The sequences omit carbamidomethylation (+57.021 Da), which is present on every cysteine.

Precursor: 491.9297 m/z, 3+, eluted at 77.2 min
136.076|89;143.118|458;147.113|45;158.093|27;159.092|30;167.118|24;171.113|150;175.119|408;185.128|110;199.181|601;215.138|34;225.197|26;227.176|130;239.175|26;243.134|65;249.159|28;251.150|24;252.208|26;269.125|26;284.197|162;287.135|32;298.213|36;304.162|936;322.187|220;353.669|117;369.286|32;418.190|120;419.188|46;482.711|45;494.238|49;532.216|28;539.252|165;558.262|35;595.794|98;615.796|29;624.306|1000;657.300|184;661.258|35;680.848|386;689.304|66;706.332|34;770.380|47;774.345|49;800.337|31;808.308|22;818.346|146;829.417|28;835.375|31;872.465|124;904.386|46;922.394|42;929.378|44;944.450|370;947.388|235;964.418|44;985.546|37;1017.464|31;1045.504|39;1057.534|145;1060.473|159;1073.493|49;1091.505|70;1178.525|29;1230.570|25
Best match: LLGLLEEMRDER (secure, 99%)
Modified residues: none
Formula: C62H108N18O21S
Error: +1.1 ppm
Explained intensity: 72%
Measured neutral mass: 1472.767 Da
Annotated peaks:
136.076|89 = ?;143.118|458 = internal LG-CO;147.113|45 = ?;158.093|27 = y1-NH3+;159.092|30 = ?;167.118|24 = ?;171.113|150 = internal LG;175.119|408 = y1+;185.128|110 = ?;199.181|601 = a2+;215.138|34 = internal LE-CO;225.197|26 = ?;227.176|130 = b2+;239.175|26 = ?;243.134|65 = internal LE;249.159|28 = ?;251.150|24 = ?;252.208|26 = ?;269.125|26 = ?;284.197|162 = b3+;287.135|32 = y2-NH3+;298.213|36 = ?;304.162|936 = y2+;322.187|220 = ?;353.669|117 = y5++;369.286|32 = ?;418.190|120 = y6++;419.188|46 = y3+;482.711|45 = y7++;494.238|49 = ?;532.216|28 = internal EMRD;539.252|165 = y8++;558.262|35 = y4-NH3+;595.794|98 = y9++;615.796|29 = y10-NH3++;624.306|1000 = y10++;657.300|184 = ?;661.258|35 = ?;680.848|386 = y11++;689.304|66 = y5-NH3+;706.332|34 = y5+;770.380|47 = ?;774.345|49 = ?;800.337|31 = ?;808.308|22 = ?;818.346|146 = y6-NH3+;829.417|28 = ?;835.375|31 = y6+;872.465|124 = ?;904.386|46 = ?;922.394|42 = ?;929.378|44 = ?;944.450|370 = ?;947.388|235 = y7-NH3+;964.418|44 = y7+;985.546|37 = ?;1017.464|31 = ?;1045.504|39 = ?;1057.534|145 = ?;1060.473|159 = y8-NH3+;1073.493|49 = ?;1091.505|70 = ?;1178.525|29 = ?;1230.570|25 = y10-NH3+

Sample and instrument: The sample analysed here came from Homo sapiens. Sample conditions: clinical group: histologically normal; time: fetal; material: heart; extract: SDS-PAGE gel protein fractionation; method: gel fractionation, LTQ Orbitrap Velos; fraction: 06. Fragmentation used: HCD.